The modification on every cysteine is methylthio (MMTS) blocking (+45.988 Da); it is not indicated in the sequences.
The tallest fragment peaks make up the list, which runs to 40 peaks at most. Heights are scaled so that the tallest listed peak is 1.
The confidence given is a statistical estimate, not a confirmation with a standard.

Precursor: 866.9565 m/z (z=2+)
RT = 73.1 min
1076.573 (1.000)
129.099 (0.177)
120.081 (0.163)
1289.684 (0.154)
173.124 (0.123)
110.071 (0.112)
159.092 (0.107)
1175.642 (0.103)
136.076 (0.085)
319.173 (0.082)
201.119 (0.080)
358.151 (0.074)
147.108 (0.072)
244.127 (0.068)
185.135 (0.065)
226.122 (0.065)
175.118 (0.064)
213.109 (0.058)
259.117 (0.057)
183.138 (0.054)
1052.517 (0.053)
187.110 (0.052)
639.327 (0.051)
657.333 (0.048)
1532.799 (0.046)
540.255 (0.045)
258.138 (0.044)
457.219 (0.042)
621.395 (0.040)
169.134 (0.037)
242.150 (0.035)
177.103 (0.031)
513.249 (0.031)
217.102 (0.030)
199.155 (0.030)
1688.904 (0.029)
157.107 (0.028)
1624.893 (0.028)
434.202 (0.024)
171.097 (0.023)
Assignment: TVGWNVPVGYLIDSGR
Chance of being right: 0.90
Mods: none
Calculated mass: 1731.8944 Da
Precursor mass error: +2.3 ppm
Matched intensity: 56%
Cleavages seen: 7 of 15
Neutral mass: 1731.898 Da
Residues the ladder does not order: T1-V2, G3-W4, P7-I12, S14-G15
Annotated peaks: 175.118 y1, 319.173 y3, 434.202 y4, 1076.573 y10, 1175.642 y11, 1289.684 y12, 1532.799 y14, 657.333 b6, 157.107 y1-H2O, 540.255 b5-H2O, 639.327 b6-H2O, 358.151 int(GWN), 457.219 int(VGWN), 136.076 Imm-Y, 159.092 Imm-W

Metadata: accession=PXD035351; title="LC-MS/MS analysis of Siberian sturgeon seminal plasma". Sample species: Acipenser baerii. Experimental condition: material: seminal plasma; treatment: LH-RH injection. The proteins underwent trypsin digestion. These spectra were measured on Orbitrap Exploris 480.